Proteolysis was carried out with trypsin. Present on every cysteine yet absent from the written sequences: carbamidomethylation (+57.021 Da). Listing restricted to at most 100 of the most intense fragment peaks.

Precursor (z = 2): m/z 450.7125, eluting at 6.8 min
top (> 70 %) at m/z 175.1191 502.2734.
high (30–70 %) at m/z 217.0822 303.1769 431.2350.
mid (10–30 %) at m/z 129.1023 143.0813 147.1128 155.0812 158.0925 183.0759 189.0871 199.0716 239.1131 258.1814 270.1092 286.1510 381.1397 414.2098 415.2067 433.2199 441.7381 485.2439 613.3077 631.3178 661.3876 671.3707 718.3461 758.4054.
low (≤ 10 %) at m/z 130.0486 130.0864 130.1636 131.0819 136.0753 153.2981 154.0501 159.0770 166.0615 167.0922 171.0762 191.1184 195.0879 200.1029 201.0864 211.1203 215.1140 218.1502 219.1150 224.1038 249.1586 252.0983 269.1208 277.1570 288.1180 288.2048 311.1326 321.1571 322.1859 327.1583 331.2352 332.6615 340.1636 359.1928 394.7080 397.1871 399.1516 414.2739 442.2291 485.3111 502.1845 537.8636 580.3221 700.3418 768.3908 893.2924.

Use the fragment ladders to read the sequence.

With a charge of 2+, the precursor at m/z 450.7125 amounts to 899.410 Da as a neutral molecule.

y series read C-terminus first; origin at water plus a proton (19.018):
y1 175.1191: +156.1013 = R
y2 303.1769: +128.0578 = Q
y3 431.2350: +128.0581 = Q
y4 502.2734: +71.0384 = A
y5 631.3178: +129.0444 = E
y6 718.3461: +87.0283 = S
The last y ion falls 182.07 short of MH+, which corresponds to residues not identified by this step

The b series goes from the N-terminus, and its starting value is a proton (1.007):
b(n) 183.0759: +182.0686 = residues not identified by this step
b(n) 270.1092: +87.0333 = S
b(n) 399.1516: +129.0424 = E

These steps get as far as <gap 182.0686>SEAQQR, leaving the gaps open.

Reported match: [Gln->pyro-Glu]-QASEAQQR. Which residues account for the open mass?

- [Gln->pyro-Glu]-QA: calculated 182.069, observed 182.0686
Whole peptide: calculated 899.410 Da, measured 899.410.

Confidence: very high
Matched peaks: 502.27 [y4], 175.12 [y1], 431.24 [y3], 303.18 [y2], 217.08 [internal-SE], 199.07 [internal-SE-H2O], 381.14 [b4-H2O], 613.31 [y5-H2O], 631.32 [y5], 189.09 [internal-SE-CO], 155.08 [a2], 158.09 [y1-NH3], 270.11 [b3], 718.35 [y6], 286.15 [y2-NH3], 183.08 [b2], 485.24 [y4-NH3], 414.21 [y3-NH3], 399.15 [b4], 252.10 [b3-H2O], 200.10 [internal-AQ], 288.12 [internal-ASE], 159.08 [internal-AS], 700.34 [y6-H2O], 131.08 [internal-AS-CO], 201.09 [internal-EA]